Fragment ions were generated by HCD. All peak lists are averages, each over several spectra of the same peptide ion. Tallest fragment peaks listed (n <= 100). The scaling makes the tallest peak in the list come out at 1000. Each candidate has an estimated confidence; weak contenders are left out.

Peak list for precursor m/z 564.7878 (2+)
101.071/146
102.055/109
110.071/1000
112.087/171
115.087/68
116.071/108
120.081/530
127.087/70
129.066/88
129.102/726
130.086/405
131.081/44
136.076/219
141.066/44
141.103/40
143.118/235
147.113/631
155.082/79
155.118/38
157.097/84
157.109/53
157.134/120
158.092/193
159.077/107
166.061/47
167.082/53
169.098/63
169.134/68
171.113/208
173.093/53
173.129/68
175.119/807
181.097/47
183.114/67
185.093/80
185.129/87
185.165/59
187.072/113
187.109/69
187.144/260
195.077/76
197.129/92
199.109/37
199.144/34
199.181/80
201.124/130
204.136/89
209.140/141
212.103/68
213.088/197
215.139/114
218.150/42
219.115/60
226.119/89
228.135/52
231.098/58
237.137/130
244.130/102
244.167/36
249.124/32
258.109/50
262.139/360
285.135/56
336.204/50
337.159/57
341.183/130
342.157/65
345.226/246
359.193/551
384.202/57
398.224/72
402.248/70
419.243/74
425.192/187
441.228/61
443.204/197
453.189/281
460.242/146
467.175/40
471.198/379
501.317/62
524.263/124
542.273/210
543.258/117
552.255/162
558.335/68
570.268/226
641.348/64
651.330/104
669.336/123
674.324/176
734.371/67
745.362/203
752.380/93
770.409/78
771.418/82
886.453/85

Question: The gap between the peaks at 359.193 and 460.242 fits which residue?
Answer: The difference is 101.049, which corresponds to threonine (T), residue mass 101.048.

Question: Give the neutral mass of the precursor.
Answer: 1127.561 Da = 2 × (m/z − 1.00728).

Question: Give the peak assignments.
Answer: y1 147.113 | y2 262.139 | y3 359.193 | y4 460.242 | y7²⁺ 398.224 | b2 187.072 | b4 471.198 | b5 570.268 | b6 669.336 | y1-H2O 129.102 | y1-NH3 130.086 | y2-H2O 244.130 | y3-H2O 341.183 | y6-NH3 641.348 | b4-H2O 453.189 | b5-H2O 552.255 | b6-H2O 651.330 | b7-H2O 752.380 | a1 102.055 | a2 159.077 | a4 443.204 | a5 542.273 | internal TP-CO 171.113 | internal VT-CO 173.129 | internal TP-H2O 181.097 | internal VT-H2O 183.114 | internal PN[Deamidated]-CO 185.093 | internal TP 199.109 | internal VV 199.144 | internal VT 201.124 | internal HV-CO 209.140 | internal PN[Deamidated] 213.088 | internal HV 237.137 | internal FH 285.135 | internal HVV 336.204 | internal GFH 342.157 | internal FHV 384.202 | internal GFHV 441.228 | H immonium 110.071 | F immonium 120.081

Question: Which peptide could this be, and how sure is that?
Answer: EGFHVVTPN[Deamidated]K
Confidence in the match: 0.99